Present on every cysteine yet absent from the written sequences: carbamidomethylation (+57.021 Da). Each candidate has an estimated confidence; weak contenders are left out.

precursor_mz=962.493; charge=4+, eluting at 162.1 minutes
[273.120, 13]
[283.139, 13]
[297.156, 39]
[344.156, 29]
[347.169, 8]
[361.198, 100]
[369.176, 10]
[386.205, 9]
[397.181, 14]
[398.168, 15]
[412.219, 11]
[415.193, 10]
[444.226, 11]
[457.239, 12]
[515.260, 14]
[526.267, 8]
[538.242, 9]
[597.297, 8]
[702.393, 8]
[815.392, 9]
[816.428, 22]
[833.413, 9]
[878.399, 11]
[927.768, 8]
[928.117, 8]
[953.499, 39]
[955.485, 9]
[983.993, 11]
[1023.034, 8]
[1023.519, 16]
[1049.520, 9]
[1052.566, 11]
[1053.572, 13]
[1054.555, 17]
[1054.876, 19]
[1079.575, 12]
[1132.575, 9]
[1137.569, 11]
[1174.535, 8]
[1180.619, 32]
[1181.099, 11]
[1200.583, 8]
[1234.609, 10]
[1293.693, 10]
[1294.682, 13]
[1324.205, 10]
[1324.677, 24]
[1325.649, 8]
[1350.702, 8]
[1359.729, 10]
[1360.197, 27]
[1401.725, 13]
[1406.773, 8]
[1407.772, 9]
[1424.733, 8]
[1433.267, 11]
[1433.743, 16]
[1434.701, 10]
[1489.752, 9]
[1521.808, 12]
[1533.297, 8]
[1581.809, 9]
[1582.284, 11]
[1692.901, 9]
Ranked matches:
* ISANAASAPAQFASSLSDLHTDAVDLLQVHNLIDWR (good, 90%)
Mods: none
Formula: C169H264N48O55
Calculated monoisotopic mass: 3845.9337 Da
Matched intensity: 54%
Bond coverage: 15 of 35
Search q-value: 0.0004
Protein: Aldo/keto reductase, oxydireductase (Rmet_4782, Q1LDY2)
Position in protein: 119-154
Neutral mass: 3845.943 Da
Residues the ladder does not order: I1-N4, A6-A8, P9-A13, S14-D18, H20-V24, L32-D34, W35-R36
Matched peaks:
[273.120, 13] (internal SAN)
[283.139, 13] (unassigned)
[297.156, 39] (internal PAQ)
[344.156, 29] (internal SANA)
[347.169, 8] (internal AQF)
[361.198, 100] (y2)
[369.176, 10] (b4-NH3)
[386.205, 9] (b4)
[397.181, 14] (unassigned)
[398.168, 15] (unassigned)
[412.219, 11] (unassigned)
[415.193, 10] (unassigned)
[444.226, 11] (internal PAQF)
[457.239, 12] (b5)
[515.260, 14] (internal PAQFA)
[526.267, 8] (unassigned)
[538.242, 9] (unassigned)
[597.297, 8] (b7-H2O)
[702.393, 8] (y5)
[815.392, 9] (unassigned)
[816.428, 22] (y6)
[833.413, 9] (unassigned)
[878.399, 11] (unassigned)
[927.768, 8] (unassigned)
[928.117, 8] (unassigned)
[953.499, 39] (y7)
[955.485, 9] (unassigned)
[983.993, 11] (unassigned)
[1023.034, 8] (y17 2+)
[1023.519, 16] (unassigned)
[1049.520, 9] (unassigned)
[1052.566, 11] (y8)
[1053.572, 13] (y8 iso1)
[1054.555, 17] (y28 3+)
[1054.876, 19] (unassigned)
[1079.575, 12] (y18 2+)
[1132.575, 9] (unassigned)
[1137.569, 11] (unassigned)
[1174.535, 8] (unassigned)
[1180.619, 32] (y9)
[1181.099, 11] (unassigned)
[1200.583, 8] (b13)
[1234.609, 10] (unassigned)
[1293.693, 10] (y10)
[1294.682, 13] (unassigned)
[1324.205, 10] (unassigned)
[1324.677, 24] (unassigned)
[1325.649, 8] (b27-NH3 2+)
[1350.702, 8] (y24-H2O 2+)
[1359.729, 10] (unassigned)
[1360.197, 27] (unassigned)
[1401.725, 13] (unassigned)
[1406.773, 8] (y11)
[1407.772, 9] (y11 iso1)
[1424.733, 8] (y25-NH3 2+)
[1433.267, 11] (unassigned)
[1433.743, 16] (unassigned)
[1434.701, 10] (unassigned)
[1489.752, 9] (unassigned)
[1521.808, 12] (y12)
[1533.297, 8] (unassigned)
[1581.809, 9] (unassigned)
[1582.284, 11] (unassigned)
[1692.901, 9] (unassigned)

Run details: Derived from Cupriavidus metallidurans CH34. Conditions of this sample: medium: Tris-buffered mineral salt medium with sodium gluconate. Digestion was done with trypsin. Peptides were fragmented with HCD and the spectra were recorded on Orbitrap Exploris 480.